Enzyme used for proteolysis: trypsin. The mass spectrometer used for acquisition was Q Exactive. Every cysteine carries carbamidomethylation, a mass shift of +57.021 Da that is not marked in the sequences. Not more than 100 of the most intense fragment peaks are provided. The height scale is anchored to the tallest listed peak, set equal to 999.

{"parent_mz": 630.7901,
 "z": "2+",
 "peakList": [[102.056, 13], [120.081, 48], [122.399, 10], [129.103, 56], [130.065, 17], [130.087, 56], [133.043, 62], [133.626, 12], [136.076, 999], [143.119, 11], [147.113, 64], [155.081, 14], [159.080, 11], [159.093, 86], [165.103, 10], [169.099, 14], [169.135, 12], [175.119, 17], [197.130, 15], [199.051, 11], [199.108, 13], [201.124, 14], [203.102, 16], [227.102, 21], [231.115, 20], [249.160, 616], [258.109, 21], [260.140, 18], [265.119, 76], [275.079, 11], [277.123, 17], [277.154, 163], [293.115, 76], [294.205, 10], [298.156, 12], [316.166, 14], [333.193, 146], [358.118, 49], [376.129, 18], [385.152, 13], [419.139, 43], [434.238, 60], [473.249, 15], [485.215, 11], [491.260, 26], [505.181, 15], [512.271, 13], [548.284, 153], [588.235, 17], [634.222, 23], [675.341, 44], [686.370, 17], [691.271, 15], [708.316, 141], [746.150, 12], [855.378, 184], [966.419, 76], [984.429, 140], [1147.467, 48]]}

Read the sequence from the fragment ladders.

The precursor's neutral mass is 1259.566 Da, given m/z 630.7901 and charge 2+.

y fragments, read from the C-terminus, starting with one water and one proton (19.018):
y1 147.113: +128.095 = K
y2 333.193: +186.080 = W
y3 434.238: +101.045 = T
y4 491.260: +57.022 = G
y5 548.284: +57.024 = G
y6 708.316: +160.032 = C(+57.02)
y7 855.378: +147.062 = F
y8 984.429: +129.051 = E
Intact peptide (MH+) less the final y ion: 276.14 = perhaps L/I + Y (order unknown)

That gives <gap 276.14>EFCGGTWK; these steps do not settle the rest.

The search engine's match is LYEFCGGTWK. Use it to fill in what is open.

LY accounts for the 276.14 gap (calc. 276.147).
Calculated mass 1259.564 Da; observed 1259.566 Da.

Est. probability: 0.99
Interpreted peaks: 102.056 (imm. E), 120.081 (imm. F), 129.103 (y1-H2O), 130.087 (y1-NH3), 133.043 (imm. C(cam)), 136.076 (imm. Y), 147.113 (y1), 159.093 (imm. W), 249.160 (a2), 265.119 (int. YE-CO), 275.079 (int. CGG), 277.154 (b2), 293.115 (int. YE), 316.166 (y2-NH3), 333.193 (y2), 376.129 (int. CGGT), 434.238 (y3), 473.249 (y4-H2O), 491.260 (y4), 548.284 (y5), 708.316 (y6), 855.378 (y7), 966.419 (y8-H2O), 984.429 (y8), 1147.467 (y9)